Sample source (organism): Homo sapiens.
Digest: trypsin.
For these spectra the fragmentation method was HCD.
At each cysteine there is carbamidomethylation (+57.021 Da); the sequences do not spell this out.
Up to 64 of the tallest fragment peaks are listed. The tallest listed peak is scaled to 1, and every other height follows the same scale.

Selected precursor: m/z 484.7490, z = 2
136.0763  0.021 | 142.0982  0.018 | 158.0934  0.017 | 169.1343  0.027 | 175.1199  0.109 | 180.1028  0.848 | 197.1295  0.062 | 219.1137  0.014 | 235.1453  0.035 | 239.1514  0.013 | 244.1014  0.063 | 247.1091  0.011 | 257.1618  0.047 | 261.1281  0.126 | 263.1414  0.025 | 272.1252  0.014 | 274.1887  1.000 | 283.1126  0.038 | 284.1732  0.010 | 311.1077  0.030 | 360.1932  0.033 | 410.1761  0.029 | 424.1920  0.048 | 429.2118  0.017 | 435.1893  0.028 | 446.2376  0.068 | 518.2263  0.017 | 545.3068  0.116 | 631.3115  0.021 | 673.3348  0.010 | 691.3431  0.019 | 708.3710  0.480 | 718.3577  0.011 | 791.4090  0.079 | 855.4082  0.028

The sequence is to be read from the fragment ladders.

A neutral mass of 967.483 Da follows from the precursor at m/z 484.7490 with charge 2+.

The y-ion series, read from the C-terminus, with a start of 19.018 (water plus a proton):
y1 175.1199: +156.1021 = R
y2 274.1887: +99.0688 = V
y4 446.2376: +172.0489 = a gap that could be D + G
y5 545.3068: +99.0692 = V
y6 708.3710: +163.0642 = Y
y7 855.4082: +147.0372 = M(+15.99)
Step from the last y ion to MH+: 113.08 = L/I

b series read N-terminus first; origin at a proton (1.007):
b2 261.1281: +260.1208 = a gap that could be L/I + M(+15.99), or P + Y
b3 424.1920: +163.0639 = Y

Result: LM(ox)YV<gap 172.0489>VR, incomplete where a mass is shown. L = Leu or Ile.

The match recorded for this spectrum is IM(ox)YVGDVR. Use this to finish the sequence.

172.0489 Da is GD, whose residues add up to 172.048.
Whole peptide: calculated 967.480 Da, measured 967.483.

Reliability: 99%
Explained peaks: 136.0763 -> imm Y, 158.0934 -> y1-NH3, 175.1199 -> y1, 197.1295 -> b2-CH4SO, 235.1453 -> int. YV-CO, 257.1618 -> y2-NH3, 261.1281 -> b2, 263.1414 -> int. YV, 272.1252 -> int. VGD, 274.1887 -> y2, 283.1126 -> int. M(ox)Y-CO, 311.1077 -> int. M(ox)Y, 360.1932 -> b3-CH4SO, 410.1761 -> int. M(ox)YV, 424.1920 -> b3, 429.2118 -> y4-NH3, 435.1893 -> int. YVGD, 446.2376 -> y4, 545.3068 -> y5, 631.3115 -> b6-CH4SO, 691.3431 -> y6-NH3, 708.3710 -> y6, 791.4090 -> y7-CH4SO, 855.4082 -> y7